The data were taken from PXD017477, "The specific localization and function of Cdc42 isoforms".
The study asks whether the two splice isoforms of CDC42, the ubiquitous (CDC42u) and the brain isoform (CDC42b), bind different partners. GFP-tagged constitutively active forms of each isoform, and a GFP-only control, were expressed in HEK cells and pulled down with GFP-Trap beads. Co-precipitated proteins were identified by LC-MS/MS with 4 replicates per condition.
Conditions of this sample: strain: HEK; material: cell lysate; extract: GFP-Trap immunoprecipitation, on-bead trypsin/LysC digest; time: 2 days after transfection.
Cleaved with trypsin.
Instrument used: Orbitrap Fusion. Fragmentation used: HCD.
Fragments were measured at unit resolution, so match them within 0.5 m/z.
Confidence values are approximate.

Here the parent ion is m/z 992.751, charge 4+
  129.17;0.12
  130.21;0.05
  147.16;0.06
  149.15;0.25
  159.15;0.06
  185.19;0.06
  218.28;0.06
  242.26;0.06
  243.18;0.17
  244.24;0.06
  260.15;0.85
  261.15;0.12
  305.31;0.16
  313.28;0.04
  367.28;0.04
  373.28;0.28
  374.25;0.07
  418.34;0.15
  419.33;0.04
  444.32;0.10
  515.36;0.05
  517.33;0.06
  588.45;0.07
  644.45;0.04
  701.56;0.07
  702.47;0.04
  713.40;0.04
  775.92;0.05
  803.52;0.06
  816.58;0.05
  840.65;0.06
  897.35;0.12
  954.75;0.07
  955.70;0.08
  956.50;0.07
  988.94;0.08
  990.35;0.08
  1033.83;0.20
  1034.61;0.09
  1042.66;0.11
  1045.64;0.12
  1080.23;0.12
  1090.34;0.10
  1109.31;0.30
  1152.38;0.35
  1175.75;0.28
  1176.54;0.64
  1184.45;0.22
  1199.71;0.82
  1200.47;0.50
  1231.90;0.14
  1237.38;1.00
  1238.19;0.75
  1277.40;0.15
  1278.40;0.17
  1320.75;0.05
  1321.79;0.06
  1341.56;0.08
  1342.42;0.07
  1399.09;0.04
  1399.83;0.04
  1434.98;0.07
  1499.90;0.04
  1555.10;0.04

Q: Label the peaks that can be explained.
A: 147.16 y1, 218.28 y2, 305.31 y3, 418.34 y4, 517.33 y5, 588.45 y6, 701.56 y7, 816.58 y8, 1045.64 y10, 1320.75 y12, 775.92 y14^2+, 840.65 y15^2+, 897.35 y16^2+, 954.75 y17^2+, 990.35 y18^2+, 1033.83 y19^2+, 1090.34 y20^2+, 1277.40 y23^2+, 1341.56 y24^2+, 1042.66 y28^3+, 1109.31 y30^3+, 1152.38 y31^3+, 1199.71 y33^3+, 1237.38 y34^3+, 260.15 b2, 373.28 b3, 444.32 b4, 515.36 b5, 644.45 b6, 129.17 y1-H2O, 243.18 b2-NH3, 713.40 b7-H2O, 1080.23 y29^3+ or b20-NH3^2+, 1184.45 y22^2+ or b32^3+, 159.15 W immonium, 374.25 b3 M+1, 419.33 y4 M+1, 702.47 y7 M+1

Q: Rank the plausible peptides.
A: MQLAAESLQEADKWSTLSADIEETFKTQDIAVISAK
Match confidence: firm, 99%
Also possible: none in contention

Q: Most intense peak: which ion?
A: m/z 1237.38 is identified as y34^3+, representing the last 34 residues (LAAESLQEADKWSTLSADIEETFKTQDIAVISAK), charge 3+.

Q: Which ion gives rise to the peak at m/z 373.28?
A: The ion b3 accounts for m/z 373.28: the first 3 residues (MQL), charge 1+.

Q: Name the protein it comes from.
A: Conserved oligomeric Golgi complex subunit 7 (COG7, P83436), residues 118 to 153.

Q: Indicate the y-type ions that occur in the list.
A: y1, y2, y3, y4, y5, y6, y7, y8, y10, y12, y14, y15, y16, y17, y18, y19, y20, y23, y24, y28, y30, y31, y33 and y34.